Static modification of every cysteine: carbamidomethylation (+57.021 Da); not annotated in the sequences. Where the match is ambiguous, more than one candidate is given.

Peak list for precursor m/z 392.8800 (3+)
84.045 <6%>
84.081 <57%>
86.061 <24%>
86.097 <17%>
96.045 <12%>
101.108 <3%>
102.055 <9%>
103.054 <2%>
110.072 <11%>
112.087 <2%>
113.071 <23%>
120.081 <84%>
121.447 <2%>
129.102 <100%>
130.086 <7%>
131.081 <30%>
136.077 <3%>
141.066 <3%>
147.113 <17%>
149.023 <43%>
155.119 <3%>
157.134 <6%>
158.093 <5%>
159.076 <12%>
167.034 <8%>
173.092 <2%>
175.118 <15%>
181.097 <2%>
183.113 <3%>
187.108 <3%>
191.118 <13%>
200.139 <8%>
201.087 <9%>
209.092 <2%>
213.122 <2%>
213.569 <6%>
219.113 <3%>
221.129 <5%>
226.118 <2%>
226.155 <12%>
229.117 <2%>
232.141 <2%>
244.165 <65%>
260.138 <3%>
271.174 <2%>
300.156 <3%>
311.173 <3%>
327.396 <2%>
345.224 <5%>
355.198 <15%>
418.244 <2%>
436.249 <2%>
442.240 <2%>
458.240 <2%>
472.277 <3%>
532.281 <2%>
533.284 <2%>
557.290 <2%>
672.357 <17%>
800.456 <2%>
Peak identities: 147.113 is y1 +K; 244.165 is y2 +P; 187.108 is y3(2+) +E; 472.277 is y4 +V; 672.357 is y6 +AE; 800.456 is y7 +K; 436.249 is y8(2+) +A; 159.076 is b2 +GT; 129.102 is y1-H2O; 130.086 is y1-NH3; 226.155 is y2-H2O; 355.198 is y3-H2O; 141.066 is b2-H2O; 131.081 is a2; 300.156 is internal AEV; 418.244 is internal FAKA; 84.045 is immonium E-H2O; 84.081 is immonium K-NH3; 101.108 is immonium K; 102.055 is immonium E; 120.081 is immonium F
Peptide: GTFAKAEVEPK
Certainty: 0.99
Competing matches: nothing close
Modifications: none | Calculated monoisotopic mass: 1175.6186 Da | Precursor mass error: -0.4 ppm | Explained intensity: 63% | Cleavages seen: 8 of 10 | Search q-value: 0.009 | Observed mass: 1175.618 Da | Order taken from the database: G1-T2, A6-E7

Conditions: The biological material was derived from Hyphomicrobium sp. MC8b. Sample details: strain: MC8b; material: cells; medium: mineral minimal medium; time: exponential phase; genome: PRJEB40967. Proteolysis: trypsin. Tandem mass spectra were obtained on Q Exactive HF.